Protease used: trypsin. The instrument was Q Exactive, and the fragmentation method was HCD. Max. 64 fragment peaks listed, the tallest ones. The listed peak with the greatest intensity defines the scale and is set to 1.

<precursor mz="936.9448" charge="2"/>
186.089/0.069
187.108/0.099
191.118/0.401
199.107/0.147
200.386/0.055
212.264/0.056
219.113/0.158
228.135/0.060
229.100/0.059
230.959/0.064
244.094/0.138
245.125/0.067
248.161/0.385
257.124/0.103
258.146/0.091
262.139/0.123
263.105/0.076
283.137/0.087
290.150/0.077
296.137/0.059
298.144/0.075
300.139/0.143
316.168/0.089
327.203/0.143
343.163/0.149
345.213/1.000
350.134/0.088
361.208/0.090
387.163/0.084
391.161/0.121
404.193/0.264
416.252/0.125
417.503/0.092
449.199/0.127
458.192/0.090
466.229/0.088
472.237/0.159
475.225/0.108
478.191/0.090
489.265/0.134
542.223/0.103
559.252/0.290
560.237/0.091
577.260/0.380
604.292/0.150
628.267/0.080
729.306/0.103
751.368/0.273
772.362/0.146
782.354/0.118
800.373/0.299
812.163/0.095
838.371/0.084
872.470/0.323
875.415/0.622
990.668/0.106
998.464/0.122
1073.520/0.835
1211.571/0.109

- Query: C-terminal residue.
  K, that is, lysine.

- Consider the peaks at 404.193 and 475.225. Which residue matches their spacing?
  Measured gap 71.032 versus residue mass 71.037: a match to alanine (A).

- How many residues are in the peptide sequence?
  18 residues.

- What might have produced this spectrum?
    AFANASTHPTPMAC(cam)APTK (confidence 99%)

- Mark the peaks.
  186.089: internal AN; 191.118: a2; 199.107: internal PT; 219.113: b2; 229.100: internal PM; 248.161: y2; 257.124: internal ANA; 290.150: b3; 300.139: internal PMA; 327.203: y3-H2O; 345.213: y3; 387.163: b4-NH3; 404.193: b4; 416.252: y4; 475.225: b5; 559.252: y5-NH3; 729.306: b14++; 782.354: b8-H2O; 800.373: b8; 875.415: y8; 998.464: b10; 1073.520: y10

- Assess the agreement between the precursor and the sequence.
  Error +4.9 ppm vs. calculated m/z 936.9402.